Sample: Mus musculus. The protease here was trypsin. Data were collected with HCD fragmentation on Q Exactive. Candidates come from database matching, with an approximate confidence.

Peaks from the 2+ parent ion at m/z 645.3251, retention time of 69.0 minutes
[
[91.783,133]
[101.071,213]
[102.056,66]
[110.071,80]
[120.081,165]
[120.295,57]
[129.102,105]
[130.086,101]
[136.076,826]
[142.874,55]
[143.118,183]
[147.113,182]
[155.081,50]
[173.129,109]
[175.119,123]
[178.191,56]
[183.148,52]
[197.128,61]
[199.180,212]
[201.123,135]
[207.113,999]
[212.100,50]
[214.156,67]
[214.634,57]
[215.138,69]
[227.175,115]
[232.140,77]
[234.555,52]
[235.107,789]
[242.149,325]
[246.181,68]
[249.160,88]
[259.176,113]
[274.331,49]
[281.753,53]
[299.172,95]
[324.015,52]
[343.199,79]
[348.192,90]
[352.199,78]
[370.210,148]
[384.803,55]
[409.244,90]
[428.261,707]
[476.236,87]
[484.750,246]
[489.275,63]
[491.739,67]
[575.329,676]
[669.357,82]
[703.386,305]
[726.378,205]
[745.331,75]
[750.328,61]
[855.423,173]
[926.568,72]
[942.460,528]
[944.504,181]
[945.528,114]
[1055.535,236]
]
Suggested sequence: AYLSEGPYYVK
Chance of being right: 99%
Modified residues: none
Calculated mass: 1288.6340 Da
Mass error: +1.3 ppm
Share of listed intensity explained: 46%
Cleavages seen: 8 of 10
Source protein: 26S proteasome non-ATPase regulatory subunit 5 (Psmd5, Q8BJY1)
Neutral mass: 1288.636 Da
Order not fixed by the main ion series: A1-Y2, P7-Y8
Identified fragments:
207.11	a2
136.08	immonium Y
235.11	b2
942.46	y8
1055.54	y9
726.38	y6
147.11	y1
855.42	y7
201.12	internal LS
173.13	internal LS-CO
129.10	y1-H2O
130.09	y1-NH3
348.19	b3
409.24	y3
669.36	y5
246.18	y2
102.06	immonium E
155.08	internal GP